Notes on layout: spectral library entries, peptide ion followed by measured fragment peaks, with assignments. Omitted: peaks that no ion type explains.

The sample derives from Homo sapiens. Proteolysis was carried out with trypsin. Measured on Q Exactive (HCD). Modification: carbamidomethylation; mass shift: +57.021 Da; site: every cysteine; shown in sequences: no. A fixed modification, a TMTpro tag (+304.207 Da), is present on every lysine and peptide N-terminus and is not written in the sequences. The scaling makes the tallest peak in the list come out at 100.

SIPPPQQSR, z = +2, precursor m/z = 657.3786
809.426 | 100 "y7"
392.247 | 77 "b1"
505.331 | 66 "b2"
792.399 | 57 "y7-NH3"
175.119 | 50 "y1"
695.347 | 29 "y6-NH3"
712.373 | 24 "y6"
477.336 | 19 "a2"
305.214 | 19 "cleaved tag"
101.071 | 15 "Q immonium"
615.320 | 13 "y5"
548.282 | 12 "int. PPPQQ"
364.251 | 11 "a1"
158.092 | 11 "y1-NH3"
487.319 | 10 "b2-H2O"
420.223 | 10 "int. PPPQ"
922.511 | 10 "y8"
598.296 | 10 "y5-NH3"
112.087 | 9 "R-NH3 immonium"
451.230 | 7 "int. PPQQ"
354.177 | 7 "int. PQQ"
Est. probability: 99%